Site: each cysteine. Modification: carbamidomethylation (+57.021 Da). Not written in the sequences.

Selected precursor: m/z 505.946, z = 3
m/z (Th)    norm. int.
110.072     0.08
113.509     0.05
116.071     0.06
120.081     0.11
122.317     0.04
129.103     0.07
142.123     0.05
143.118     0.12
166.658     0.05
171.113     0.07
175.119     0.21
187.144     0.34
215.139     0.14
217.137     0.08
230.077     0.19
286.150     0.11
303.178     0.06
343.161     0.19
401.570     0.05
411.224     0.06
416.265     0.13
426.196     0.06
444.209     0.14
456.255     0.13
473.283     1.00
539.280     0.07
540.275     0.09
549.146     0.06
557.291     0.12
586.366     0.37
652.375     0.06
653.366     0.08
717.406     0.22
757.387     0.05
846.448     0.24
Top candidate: TIDNLLEMLGLQR
Conf.: near certain, 99%
Runners-up: none
Modifications: none
Monoisotopic mass: 1514.8127 Da
Bonds covered: 10 of 12
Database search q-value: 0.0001
Order not shown by the fragments: T1-I2, D3-N4
Peak assignments: 143.118 = int(LG-CO), 171.113 = int(LG), 175.119 = y1, 187.144 = a2, 215.139 = b2, 230.077 = int(DN), 286.150 = y2-NH3, 303.178 = y2, 343.161 = int(IDN), 416.265 = y3, 426.196 = b4-H2O, 444.209 = b4, 456.255 = y4-NH3, 473.283 = y4, 539.280 = b5-H2O, 557.291 = b5, 586.366 = y5, 717.406 = y6, 846.448 = y7

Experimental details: Enzyme used for proteolysis: trypsin. Fragmentation method: HCD.